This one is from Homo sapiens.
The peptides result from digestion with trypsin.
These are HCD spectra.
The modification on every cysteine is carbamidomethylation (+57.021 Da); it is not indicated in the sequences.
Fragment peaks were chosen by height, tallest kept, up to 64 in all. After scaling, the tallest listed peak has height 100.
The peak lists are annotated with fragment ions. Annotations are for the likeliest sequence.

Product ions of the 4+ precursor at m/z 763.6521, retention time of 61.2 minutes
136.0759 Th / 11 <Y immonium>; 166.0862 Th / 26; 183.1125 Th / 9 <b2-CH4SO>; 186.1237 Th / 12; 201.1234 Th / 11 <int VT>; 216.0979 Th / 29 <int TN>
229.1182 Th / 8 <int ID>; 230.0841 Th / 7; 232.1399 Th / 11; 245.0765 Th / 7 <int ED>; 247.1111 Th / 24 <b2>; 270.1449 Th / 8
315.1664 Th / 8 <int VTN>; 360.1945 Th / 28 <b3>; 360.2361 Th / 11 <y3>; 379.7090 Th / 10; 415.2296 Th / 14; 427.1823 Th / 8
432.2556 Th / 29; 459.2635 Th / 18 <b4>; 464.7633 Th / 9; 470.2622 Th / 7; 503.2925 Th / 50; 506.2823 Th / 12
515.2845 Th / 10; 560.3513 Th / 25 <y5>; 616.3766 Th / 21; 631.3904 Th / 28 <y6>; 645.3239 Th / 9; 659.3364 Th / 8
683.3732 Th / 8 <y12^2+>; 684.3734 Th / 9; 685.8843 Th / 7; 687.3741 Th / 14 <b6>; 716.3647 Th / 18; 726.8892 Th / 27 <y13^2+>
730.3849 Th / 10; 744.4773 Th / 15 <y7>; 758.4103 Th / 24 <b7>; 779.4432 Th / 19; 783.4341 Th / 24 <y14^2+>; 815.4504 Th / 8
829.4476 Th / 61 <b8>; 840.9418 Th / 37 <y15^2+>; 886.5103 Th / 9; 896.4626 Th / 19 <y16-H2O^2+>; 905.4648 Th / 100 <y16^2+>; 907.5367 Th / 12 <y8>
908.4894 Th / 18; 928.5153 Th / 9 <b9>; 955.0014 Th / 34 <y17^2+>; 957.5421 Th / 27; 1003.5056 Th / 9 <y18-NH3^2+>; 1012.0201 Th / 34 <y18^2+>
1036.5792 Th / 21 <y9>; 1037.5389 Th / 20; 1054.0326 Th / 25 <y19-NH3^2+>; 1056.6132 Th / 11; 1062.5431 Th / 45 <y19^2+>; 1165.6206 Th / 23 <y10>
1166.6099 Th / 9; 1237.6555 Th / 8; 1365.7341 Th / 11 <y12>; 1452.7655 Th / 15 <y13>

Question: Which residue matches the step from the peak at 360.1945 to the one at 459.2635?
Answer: Here the gap is 99.0690, a match for valine (V) with its residue mass of 99.0684.

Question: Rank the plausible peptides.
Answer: VM(+15.99)LVIDAAVTNVEDLSSLEEYLASLGRK
Probability: 0.99
Also possible: none

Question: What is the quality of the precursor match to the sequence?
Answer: m/z (calc) = 763.6534; error = -1.7 ppm.

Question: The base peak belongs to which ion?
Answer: The identity of the m/z 905.4648 peak is y16^2+: the last 16 residues (EDLSSLEEYLASLGRK), charge 2+.

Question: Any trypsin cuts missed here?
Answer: Cleavage did not occur after R27; the total is 1.

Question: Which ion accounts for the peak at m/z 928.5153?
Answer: The peak at m/z 928.5153 is b9: the first 9 residues (VMLVIDAAV), charge 1+.